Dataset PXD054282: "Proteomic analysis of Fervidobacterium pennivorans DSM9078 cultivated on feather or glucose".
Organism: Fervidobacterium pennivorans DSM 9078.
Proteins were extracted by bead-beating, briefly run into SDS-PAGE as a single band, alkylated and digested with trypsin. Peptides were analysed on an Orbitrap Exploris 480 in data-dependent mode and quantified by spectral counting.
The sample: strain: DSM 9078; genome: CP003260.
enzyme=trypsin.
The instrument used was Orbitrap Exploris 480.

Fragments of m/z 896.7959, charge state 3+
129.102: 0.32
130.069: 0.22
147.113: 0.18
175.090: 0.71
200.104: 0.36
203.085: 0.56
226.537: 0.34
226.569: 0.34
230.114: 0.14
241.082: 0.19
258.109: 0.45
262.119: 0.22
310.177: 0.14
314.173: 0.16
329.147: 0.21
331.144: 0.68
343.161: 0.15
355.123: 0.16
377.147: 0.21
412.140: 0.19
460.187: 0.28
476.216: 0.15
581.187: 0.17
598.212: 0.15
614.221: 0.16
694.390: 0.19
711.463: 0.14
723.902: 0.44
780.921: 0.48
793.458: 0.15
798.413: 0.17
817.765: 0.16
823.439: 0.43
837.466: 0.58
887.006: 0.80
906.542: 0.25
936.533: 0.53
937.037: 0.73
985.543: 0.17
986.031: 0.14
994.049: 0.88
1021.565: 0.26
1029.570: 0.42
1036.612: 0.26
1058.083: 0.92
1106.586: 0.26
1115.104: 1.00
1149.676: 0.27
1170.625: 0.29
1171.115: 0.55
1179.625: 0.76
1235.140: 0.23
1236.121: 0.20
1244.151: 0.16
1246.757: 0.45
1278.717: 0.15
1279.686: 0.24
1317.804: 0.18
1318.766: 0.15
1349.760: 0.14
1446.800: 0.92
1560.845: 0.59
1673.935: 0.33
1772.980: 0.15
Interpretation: MAQENGADVVINPAEKDLVREVYK (prob. 99%)
Modified residues: none | Chemical formula: C116H190N32O39S | Monoisotopic mass: 2687.3589 Da | Precursor error: +2.6 ppm | Bond coverage: 20 of 23 | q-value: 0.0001 | Source protein: Theronine dehydrogenase-like Zn-dependent dehydrogenase (Ferpe_1637, H9UDV2)
Assignments: y20^2 (1115.10), y19^2 (1058.08), y12 (1446.80), y17^2 (994.05), y15^2 (887.01), y21^2 (1179.63), y16^2 isotope (937.04), a2 (175.09), b3 (331.14), y13 (1560.85), y14^2 (837.47), b2 (203.09), y21-NH3^2 (1171.12), y16^2 (936.53), y13^2 (780.92), int. QE (258.11), y12^2 (723.90), y18^2 (1029.57), int. AQ (200.10), y14 (1673.94), y1-H2O (129.10), y21-H2O^2 (1170.63), b4 (460.19), y9 (1149.68), y8 (1021.57), y20-NH3^2 (1106.59), y7 (906.54), y22-NH3^2 (1235.14), int. AQE (329.15), y5 (694.39), y1 (147.11), y17-NH3^2 (985.54), int. DVV (314.17), b6-NH3 (614.22), y10 (1278.72), y6 (793.46), int. GADV (343.16), y15 (1772.98), y2 (310.18), int. QE-CO (230.11), y11 (1349.76)